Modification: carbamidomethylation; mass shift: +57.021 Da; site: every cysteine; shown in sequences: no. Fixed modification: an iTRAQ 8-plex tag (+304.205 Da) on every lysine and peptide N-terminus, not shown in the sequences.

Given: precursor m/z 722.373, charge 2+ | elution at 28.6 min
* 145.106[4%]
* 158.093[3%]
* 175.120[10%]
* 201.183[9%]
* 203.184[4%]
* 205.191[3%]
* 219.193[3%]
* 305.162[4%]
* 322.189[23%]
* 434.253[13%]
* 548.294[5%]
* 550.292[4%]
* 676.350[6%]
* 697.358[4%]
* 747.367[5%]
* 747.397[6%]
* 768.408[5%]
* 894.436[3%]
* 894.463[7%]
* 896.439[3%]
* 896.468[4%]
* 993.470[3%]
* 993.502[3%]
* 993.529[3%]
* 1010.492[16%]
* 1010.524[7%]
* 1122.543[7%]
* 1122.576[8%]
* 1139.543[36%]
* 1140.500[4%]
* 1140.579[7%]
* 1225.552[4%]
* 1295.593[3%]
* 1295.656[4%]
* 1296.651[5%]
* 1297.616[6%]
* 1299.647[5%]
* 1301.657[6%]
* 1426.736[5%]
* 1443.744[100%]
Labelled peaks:
175.120 y1
322.189 y2
550.292 y4
697.358 y5
768.408 y6
896.468 y7
1010.492 y8
434.253 b1
548.294 b2
676.350 b3
747.397 b4
894.463 b5
993.529 b6
1122.576 b7
158.093 y1-NH3
305.162 y2-NH3
993.470 y8-NH3
1443.744 parent
Ranked matches: {"ENQAFVEFR": "90%"}
Modifications: only the fixed ones
Elemental formula: C58[13C]7H98N17[15N]O19
Monoisotopic mass: 1442.7461 Da
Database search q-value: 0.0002
Protein match: NIPSNAP domain-containing protein (NIPSNAP2, A0ABI7XNY6)
Residues: 146-154
Stretches of unproven order: none

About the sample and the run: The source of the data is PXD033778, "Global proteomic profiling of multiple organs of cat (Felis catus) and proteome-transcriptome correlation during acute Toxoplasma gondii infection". The biological source of the sample is Felis catus. The sample: time: 7 days post-infection. Protease used: trypsin. The measurements were made on TripleTOF 5600.